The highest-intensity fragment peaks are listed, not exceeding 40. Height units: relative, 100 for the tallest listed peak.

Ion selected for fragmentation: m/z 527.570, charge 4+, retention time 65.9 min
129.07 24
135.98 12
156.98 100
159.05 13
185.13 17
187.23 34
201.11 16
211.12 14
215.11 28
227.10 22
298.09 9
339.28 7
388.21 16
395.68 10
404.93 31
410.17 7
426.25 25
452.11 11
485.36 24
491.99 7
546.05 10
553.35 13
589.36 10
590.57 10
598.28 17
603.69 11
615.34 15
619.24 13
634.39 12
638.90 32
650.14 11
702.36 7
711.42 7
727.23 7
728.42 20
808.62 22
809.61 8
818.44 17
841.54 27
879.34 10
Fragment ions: 388.21 = y3, 485.36 = y4, 711.42 = y6, 808.62 = y7, 404.93 = y7 2+, 553.35 = y10 2+, 603.69 = y17 3+, 185.13 = b2, 818.44 = b8, 129.07 = y1-H2O, 339.28 = b4-NH3, 589.36 = b6-NH3, 702.36 = b7-NH3, 156.98 = a2, 809.61 = y7 iso1
Proposed sequence: LANGLHLVPSPEAPILPLKK
P(correct): 99%
Close rivals: none found
PTMs: none
Share of listed intensity explained: 45%
Organism: Mus musculus
Residues whose order the peaks leave open: L1-A2, G4-V8, P9-S10, P11-A13, L18-K20

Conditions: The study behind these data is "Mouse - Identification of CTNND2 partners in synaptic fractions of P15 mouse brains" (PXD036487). In terms of species, the sample is from Mus musculus. The study seeks binding partners of the synaptic protein CTNND2 (delta-catenin) in developing synapses. Synaptic membrane fractions from postnatal day 15 mouse brains were immunoprecipitated with an anti-CTNND2 antibody or control rabbit IgG, and the bound proteins were identified by LC-MS/MS. Sample conditions: strain: Swiss; material: brain synaptic membrane fraction; time: postnatal day 15. Digestion of the proteins employed trypsin. The mass spectrometer used was Orbitrap Fusion, with HCD as the fragmentation method. Fragment tolerance: 0.5 m/z.